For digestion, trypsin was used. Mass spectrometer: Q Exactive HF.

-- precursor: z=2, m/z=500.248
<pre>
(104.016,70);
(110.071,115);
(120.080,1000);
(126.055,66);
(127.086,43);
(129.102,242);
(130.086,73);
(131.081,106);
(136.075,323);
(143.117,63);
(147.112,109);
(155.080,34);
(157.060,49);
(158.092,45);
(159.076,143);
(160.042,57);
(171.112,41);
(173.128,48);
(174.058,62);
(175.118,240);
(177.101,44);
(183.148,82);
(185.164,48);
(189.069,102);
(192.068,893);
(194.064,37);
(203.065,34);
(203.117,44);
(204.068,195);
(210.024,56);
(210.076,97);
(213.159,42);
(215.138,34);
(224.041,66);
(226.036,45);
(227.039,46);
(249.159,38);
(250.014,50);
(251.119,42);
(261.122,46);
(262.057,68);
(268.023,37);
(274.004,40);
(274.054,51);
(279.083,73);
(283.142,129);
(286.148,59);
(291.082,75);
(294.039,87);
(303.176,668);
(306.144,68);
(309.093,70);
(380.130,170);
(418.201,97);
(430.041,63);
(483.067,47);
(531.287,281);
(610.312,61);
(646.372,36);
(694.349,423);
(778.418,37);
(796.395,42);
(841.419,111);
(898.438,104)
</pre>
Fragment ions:
ion	m/z
y1 +R	175.118
y2 +Q	303.176
y3 +D	418.201
y4 +L	531.287
y5 +Y	694.349
y6 +F	841.419
y7 +G	898.438
b2 +TG	159.076
b3 +F	306.144
y1-NH3	158.092
y2-NH3	286.148
a2	131.081
imm. F	120.080
imm. Y	136.075
Call: TGFYLDQR
Assignment confidence: 99%
Modified residues: none | Theoretical neutral mass: 998.4821 Da | Share of listed intensity explained: 47% | Bond coverage: 7 of 7 | Order not fixed by the main ion series: none